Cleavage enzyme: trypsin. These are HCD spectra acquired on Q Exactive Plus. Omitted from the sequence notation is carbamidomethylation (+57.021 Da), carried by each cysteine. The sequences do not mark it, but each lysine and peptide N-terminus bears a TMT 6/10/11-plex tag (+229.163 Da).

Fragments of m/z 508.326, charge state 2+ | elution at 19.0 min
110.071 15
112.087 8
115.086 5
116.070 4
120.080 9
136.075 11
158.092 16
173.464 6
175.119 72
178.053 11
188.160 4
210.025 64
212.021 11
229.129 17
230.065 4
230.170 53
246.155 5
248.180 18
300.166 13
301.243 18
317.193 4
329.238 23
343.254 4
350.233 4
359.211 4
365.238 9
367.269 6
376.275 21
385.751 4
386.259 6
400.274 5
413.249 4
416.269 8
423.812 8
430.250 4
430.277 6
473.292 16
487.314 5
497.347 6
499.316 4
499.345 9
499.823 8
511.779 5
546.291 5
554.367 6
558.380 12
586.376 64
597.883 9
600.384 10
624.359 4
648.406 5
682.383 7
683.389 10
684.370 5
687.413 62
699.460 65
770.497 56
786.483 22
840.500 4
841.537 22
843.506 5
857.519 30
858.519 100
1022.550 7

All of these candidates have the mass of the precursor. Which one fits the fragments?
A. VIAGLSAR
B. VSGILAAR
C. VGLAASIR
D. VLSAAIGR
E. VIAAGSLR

The answer is B. b and y ion matches: 6 for A, 13 for B, 6 for C, 6 for D and 4 for E.

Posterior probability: 99%
Matched peaks: 175.119 [y1+] | 699.460 [b5+] | 586.376 [b4+] | 687.413 [y7+] | 770.497 [b6+] | 230.170 [tag ion] | 329.238 [b1+] | 841.537 [b7+] | 301.243 [a1+] | 229.129 [y2-NH3+] | 473.292 [b3+] | 158.092 [y1-NH3+] | 300.166 [y3-NH3+] | 558.380 [a4+] | 600.384 [y6+] | 416.269 [b2+] | 112.087 [immonium R-NH3] | 430.277 [y4+] | 246.155 [y2+] | 413.249 [y4-NH3+] | 317.193 [y3+] | 499.316 [precursor-H2O++]